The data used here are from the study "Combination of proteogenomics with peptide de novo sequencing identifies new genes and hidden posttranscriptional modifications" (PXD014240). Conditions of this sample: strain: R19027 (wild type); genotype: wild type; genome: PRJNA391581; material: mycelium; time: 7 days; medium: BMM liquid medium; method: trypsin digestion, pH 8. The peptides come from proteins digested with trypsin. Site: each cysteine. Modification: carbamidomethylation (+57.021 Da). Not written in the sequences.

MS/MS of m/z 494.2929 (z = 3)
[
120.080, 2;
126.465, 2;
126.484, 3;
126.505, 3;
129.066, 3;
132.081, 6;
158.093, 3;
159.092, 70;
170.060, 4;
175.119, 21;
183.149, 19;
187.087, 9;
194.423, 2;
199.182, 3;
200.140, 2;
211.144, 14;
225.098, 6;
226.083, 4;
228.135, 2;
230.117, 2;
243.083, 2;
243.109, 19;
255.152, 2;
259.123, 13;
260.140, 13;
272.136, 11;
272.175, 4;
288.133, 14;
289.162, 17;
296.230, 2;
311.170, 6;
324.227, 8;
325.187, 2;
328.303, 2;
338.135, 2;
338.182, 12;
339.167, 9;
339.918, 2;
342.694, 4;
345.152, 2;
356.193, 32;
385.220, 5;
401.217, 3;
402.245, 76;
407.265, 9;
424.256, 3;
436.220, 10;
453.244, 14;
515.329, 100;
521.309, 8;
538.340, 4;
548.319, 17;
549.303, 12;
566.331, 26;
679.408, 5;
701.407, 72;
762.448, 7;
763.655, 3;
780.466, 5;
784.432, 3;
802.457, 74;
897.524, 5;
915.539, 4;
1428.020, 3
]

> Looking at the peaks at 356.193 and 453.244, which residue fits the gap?
The distance between the peaks is 97.051, which fits the residue mass of proline (P), 97.053.

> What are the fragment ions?
175.12,y(1) +R
289.16,y(2) +N
402.25,y(3) +L
515.33,y(4) +L
701.41,y(5) +W
802.46,y(6) +T
915.54,y(7) +I
243.11,b(2) +QN
356.19,b(3) +L
453.24,b(4) +P
566.33,b(5) +I
679.41,b(6) +I
780.47,b(7) +T
158.09,y(1)-NH3
272.14,y(2)-NH3
385.22,y(3)-NH3
342.69,y(5)-NH3++
897.52,y(7)-H2O
225.10,b(2)-H2O
226.08,b(2)-NH3
338.18,b(3)-H2O
339.17,b(3)-NH3
436.22,b(4)-NH3
548.32,b(5)-H2O
549.30,b(5)-NH3
762.45,b(7)-H2O
183.15,int LP-CO
200.14,int NL-CO
211.14,int LP
228.14,int NL
260.14,int TW-CO
288.13,int TW
324.23,int LPI
325.19,int NLP
401.22,int ITW
159.09,imm. W

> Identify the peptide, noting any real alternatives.
#1 QNLPIITWLLNR [99%]

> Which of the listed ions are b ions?
b2, b3, b4, b5, b6 and b7.